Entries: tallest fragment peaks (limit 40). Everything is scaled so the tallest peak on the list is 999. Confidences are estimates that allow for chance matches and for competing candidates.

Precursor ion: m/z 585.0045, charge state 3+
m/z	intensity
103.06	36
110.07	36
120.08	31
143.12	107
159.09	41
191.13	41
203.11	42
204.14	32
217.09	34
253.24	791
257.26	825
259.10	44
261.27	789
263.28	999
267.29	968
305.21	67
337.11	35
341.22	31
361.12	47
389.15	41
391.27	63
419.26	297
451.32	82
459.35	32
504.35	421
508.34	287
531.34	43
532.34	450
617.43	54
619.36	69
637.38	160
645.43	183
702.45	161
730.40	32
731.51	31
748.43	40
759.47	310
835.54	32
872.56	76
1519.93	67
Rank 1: [+304.2071]-NIIGGLDEEGK[+304.2071]
Probability: 99%
Modified residues: a TMTpro tag on the N-terminus and a TMTpro tag on K11 | Intensity explained: 33% | Cleavages seen: 9 of 10 | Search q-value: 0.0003 | Residues the ladder does not order: D7-E8
Annotated peaks:
| m/z | ion |
|---|---|
| 532.34 | b2 |
| 504.35 | a2 |
| 759.47 | b5 |
| 419.26 | b1 |
| 508.34 | y2 |
| 645.43 | b3 |
| 702.45 | b4 |
| 637.38 | y3 |
| 451.32 | y1 |
| 872.56 | b6 |
| 305.21 | whole tag |
| 391.27 | a1 |
| 617.43 | a3 |
| 341.22 | int(IIGG) |

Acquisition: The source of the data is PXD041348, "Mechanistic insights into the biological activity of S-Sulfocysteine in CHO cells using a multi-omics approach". The material is from Cricetulus griseus. The sample: run type: fraction series; strain: CHO-K1 GS; material: cells; extract: tryptic peptides, high pH reversed-phase fraction; fraction: fraction 2. Enzymatic digestion was performed using trypsin. Data were collected on timsTOF Pro.